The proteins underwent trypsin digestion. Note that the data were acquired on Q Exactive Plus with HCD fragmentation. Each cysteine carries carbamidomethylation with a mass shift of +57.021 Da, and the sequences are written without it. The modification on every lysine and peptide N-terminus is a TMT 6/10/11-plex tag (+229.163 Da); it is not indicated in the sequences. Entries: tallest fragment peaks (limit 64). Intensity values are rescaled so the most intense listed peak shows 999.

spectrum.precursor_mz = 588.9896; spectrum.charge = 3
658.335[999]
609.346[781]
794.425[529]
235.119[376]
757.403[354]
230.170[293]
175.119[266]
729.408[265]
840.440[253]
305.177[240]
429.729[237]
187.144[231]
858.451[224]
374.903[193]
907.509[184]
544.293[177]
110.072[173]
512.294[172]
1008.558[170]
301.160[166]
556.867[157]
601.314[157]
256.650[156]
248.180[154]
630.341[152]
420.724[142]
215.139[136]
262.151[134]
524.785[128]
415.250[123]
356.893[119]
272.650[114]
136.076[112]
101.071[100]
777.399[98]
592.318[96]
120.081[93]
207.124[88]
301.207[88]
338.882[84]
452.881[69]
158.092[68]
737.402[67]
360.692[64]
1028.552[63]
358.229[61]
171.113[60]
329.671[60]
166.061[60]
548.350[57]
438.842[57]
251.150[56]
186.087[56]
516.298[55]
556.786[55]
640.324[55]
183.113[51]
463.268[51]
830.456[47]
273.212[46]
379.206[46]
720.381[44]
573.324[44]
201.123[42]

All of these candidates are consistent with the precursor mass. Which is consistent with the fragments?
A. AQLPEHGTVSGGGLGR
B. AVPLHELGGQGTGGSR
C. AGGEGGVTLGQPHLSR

AGGEGGVTLGQPHLSR, listed as C. b and y ions matched to peaks: 3 for A, 3 for B and 19 for C.

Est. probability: 99%
Peak annotations:
  175.119 y1 +R
  262.151 y2 +S
  512.294 y4 +HL
  256.650 y4²⁺
  609.346 y5 +P
  305.177 y5²⁺
  737.402 y6 +Q
  794.425 y7 +G
  907.509 y8 +L
  1008.558 y9 +T
  301.207 b1 +A
  358.229 b2 +G
  415.250 b3 +G
  544.293 b4 +E
  601.314 b5 +G
  658.335 b6 +G
  757.403 b7 +V
  858.451 b8 +T
  1028.552 b10 +LG
  158.092 y1-NH3
  592.318 y5-NH3
  720.381 y6-NH3
  360.692 y6-NH3²⁺
  777.399 y7-NH3
  640.324 b6-H2O
  840.440 b8-H2O
  273.212 a1
  516.298 a4
  630.341 a6
  729.408 a7
  830.456 a8
  171.113 int LG
  183.113 int VT-H2O
  186.087 int GQ
  187.144 int TL-CO
  201.123 int VT
  207.124 int PH-CO
  215.139 int TL
  235.119 int PH
  251.150 int HL
  101.071 Imm-Q
  110.072 Imm-H
  230.170 cleaved tag